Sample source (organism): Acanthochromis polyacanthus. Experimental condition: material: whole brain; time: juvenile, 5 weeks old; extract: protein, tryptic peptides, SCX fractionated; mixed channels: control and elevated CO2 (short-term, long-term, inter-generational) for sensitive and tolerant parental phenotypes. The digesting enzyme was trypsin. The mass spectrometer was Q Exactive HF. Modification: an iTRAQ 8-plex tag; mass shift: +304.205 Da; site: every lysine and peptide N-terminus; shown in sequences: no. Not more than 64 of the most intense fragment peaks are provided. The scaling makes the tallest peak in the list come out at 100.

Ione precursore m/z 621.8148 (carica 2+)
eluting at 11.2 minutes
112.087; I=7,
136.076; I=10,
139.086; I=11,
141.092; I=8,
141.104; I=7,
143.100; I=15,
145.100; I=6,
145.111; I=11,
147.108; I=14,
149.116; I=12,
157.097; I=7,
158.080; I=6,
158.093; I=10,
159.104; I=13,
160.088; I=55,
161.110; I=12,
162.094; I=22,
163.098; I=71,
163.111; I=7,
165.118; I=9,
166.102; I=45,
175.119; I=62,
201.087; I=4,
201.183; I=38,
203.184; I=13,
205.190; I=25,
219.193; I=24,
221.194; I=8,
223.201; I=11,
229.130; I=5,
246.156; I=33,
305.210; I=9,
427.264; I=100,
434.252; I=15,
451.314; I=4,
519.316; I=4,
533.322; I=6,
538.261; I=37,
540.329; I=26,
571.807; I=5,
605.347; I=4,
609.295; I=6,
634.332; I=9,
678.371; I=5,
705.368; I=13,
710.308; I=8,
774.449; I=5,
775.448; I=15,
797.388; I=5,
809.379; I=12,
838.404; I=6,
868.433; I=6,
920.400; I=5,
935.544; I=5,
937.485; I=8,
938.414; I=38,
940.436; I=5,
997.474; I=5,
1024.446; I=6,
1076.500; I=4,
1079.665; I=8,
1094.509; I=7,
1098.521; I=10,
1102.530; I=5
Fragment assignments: 175.119 = y1 | 246.156 = y2 | 609.295 = y5 | 809.379 = y7 | 434.252 = b1 | 634.332 = b3 | 797.388 = b4 | 868.433 = b5 | 997.474 = b6 | 158.093 = y1-NH3 | 229.130 = y2-NH3 | 112.087 = imm R-NH3 | 136.076 = imm Y | 305.210 = tag ion
Suggested sequence: EAEYAEAR - 0.99
Modified residues: only the fixed ones
Share of listed intensity explained: 20%
Cleavages seen: 6 of 7
Precursor neutral mass: 1241.615 Da
Residues the ladder does not order: A2-E3